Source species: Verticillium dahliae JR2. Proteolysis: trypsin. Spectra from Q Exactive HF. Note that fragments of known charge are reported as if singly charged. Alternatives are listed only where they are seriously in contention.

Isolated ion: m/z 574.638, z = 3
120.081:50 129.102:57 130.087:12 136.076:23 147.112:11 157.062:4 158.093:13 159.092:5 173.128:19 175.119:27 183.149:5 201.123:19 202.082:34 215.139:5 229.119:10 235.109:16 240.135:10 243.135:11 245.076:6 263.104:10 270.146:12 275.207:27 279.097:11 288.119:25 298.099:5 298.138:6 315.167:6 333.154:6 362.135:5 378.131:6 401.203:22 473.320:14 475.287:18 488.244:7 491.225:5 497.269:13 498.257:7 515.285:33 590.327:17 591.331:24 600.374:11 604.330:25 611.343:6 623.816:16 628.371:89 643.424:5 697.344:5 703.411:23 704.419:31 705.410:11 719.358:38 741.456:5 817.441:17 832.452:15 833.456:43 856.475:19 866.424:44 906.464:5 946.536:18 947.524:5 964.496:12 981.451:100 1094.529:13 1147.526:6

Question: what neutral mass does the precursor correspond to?
M = (m/z − 1.00728) × 3 = 1720.892 Da.

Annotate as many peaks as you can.
y1 +K at 147.112; y2 +K at 275.207; y4 +AE at 475.287; y5 +E at 604.330; y6 +D at 719.358; y7 +F at 866.424; y8 +D at 981.451; y8^2 at 491.225; y9 +I at 1094.529; y12^2 +ADL at 697.344; b5 at 515.285; b6 +L at 628.371; b7 +I at 741.456; b8 +D at 856.475; y1-H2O at 129.102; y1-NH3 at 130.087; b5-H2O at 497.269; b5-NH3 at 498.257; b6-NH3 at 611.343; a6 at 600.374; int(VT-CO) at 173.128; int(VT) at 201.123; int(DL) at 229.119; int(DF-CO) at 235.109; int(DE) at 245.076; int(DF) at 263.104; int(TAD) at 288.119; int(DFD) at 378.131; int(TADL) at 401.203; imm F at 120.081

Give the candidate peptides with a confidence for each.
  KVTADLIDFDEAEKK, probability 99%

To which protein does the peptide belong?
Arf-GAP domain-containing protein (BJF96_g3403, A0A2J8D7M0), residues 259 to 273.